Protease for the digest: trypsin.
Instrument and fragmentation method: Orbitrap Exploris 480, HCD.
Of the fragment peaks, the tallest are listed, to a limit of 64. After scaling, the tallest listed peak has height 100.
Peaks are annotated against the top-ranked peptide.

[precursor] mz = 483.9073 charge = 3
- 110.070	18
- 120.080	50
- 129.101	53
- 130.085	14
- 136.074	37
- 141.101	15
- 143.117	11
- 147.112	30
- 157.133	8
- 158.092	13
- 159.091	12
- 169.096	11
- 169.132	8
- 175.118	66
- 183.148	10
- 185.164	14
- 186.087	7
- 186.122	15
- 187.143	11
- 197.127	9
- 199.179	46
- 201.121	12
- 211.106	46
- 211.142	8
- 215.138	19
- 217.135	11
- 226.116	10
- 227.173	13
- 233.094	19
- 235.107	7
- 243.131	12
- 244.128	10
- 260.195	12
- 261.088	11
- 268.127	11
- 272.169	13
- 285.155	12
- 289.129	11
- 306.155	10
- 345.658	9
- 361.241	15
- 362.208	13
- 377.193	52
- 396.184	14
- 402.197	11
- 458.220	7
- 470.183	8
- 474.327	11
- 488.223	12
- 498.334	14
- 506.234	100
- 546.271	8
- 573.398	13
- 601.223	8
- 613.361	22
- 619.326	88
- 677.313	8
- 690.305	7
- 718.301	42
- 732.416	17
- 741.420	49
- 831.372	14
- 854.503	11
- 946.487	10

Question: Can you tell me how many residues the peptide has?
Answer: Length: 12 residues.

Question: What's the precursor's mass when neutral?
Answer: A neutral mass of 1448.700 Da follows from (m/z − 1.00728) × 3.

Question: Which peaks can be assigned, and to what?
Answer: 158.09 (y1-NH3); 175.12 (y1); 233.09 (a2); 261.09 (b2); 289.13 (y2-NH3); 306.16 (y2); 377.19 (y3); 458.22 (int(DKDV)); 488.22 (y4-H2O); 506.23 (y4); 601.22 (b5-H2O); 690.31 (a6); 718.30 (b6); 946.49 (y8)

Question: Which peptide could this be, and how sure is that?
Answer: MEDKDVILEAMR
Reliability: 99%
Other possibilities: none

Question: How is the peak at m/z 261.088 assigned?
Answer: mz=261.088; ion=b2; description=the first 2 residues (ME), charge 1+